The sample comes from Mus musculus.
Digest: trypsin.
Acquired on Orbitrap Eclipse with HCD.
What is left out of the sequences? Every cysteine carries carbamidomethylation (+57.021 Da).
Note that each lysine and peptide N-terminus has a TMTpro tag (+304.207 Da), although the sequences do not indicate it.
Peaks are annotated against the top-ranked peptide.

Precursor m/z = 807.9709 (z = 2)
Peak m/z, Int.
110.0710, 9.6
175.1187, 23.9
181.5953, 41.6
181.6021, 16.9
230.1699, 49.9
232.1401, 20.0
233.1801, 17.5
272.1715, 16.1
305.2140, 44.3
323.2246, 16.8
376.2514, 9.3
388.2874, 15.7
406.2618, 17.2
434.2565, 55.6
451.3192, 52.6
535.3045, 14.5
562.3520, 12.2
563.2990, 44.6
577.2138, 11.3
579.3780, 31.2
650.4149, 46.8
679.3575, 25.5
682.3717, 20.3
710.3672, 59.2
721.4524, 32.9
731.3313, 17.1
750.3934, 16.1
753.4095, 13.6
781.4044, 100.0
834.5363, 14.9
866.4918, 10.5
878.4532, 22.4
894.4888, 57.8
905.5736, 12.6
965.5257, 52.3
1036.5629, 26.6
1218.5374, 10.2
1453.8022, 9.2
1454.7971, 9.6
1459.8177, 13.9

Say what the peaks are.
whole tag (305.2140); a1 (406.2618); b1 (434.2565); y1 (451.3192); a2 (535.3045); y2-NH3 (562.3520); b2 (563.2990); y2 (579.3780); y3 (650.4149); a3 (682.3717); b3 (710.3672); y4 (721.4524); a4 (753.4095); b4 (781.4044); y5 (834.5363); a5 (866.4918); b5 (894.4888); y6 (905.5736); b6 (965.5257); b7 (1036.5629)

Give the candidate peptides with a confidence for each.
EEFALAAQK, 99%

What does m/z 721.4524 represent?
Assignment for m/z 721.4524: y4, i.e. the last 4 residues (AAQK), charge 1+.